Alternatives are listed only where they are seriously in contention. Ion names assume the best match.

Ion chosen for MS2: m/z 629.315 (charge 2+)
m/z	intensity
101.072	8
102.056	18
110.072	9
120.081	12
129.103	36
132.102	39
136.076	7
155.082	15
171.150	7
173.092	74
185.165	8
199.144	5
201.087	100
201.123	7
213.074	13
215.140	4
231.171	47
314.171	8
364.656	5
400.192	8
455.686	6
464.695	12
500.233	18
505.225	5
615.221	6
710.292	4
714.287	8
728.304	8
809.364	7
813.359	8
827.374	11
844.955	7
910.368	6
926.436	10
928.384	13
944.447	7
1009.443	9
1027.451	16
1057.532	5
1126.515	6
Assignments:
- imm. E, 102.056
- imm. H, 110.072
- y1, 132.102
- int. VV-CO, 171.150
- a2, 173.092
- int. VV, 199.144
- b2, 201.087
- int. TV, 201.123
- y2, 231.171
- b3, 314.171
- b8-H2O++, 455.686
- b8++, 464.695
- b9-H2O++, 505.225
- b8-H2O, 910.368
- y8-H2O, 926.436
- b8, 928.384
- y8, 944.447
- b9-H2O, 1009.443
- b9, 1027.451
- y9, 1057.532
- b10, 1126.515
Sequence: AELNM[+15.9949]DHTVVL
Certainty: 0.99
Alternatives: nothing close
Intensity explained: 68%
Bond coverage: 5 of 10
Protein match: Vacuolar-sorting protein SNF8 (SNF8, Q96H20)
Protein's organism: Homo sapiens

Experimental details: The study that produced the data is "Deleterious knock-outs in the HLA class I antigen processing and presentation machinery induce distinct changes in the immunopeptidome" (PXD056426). In terms of species, the sample is from Homo sapiens. Experimental condition: strain: HAP1; material: cultured cells; extract: HLA class I immunopeptides (W6/32 immunoprecipitation). The analysis was done without digesting the sample with a protease. Recorded with HCD fragmentation (instrument: Q Exactive HF).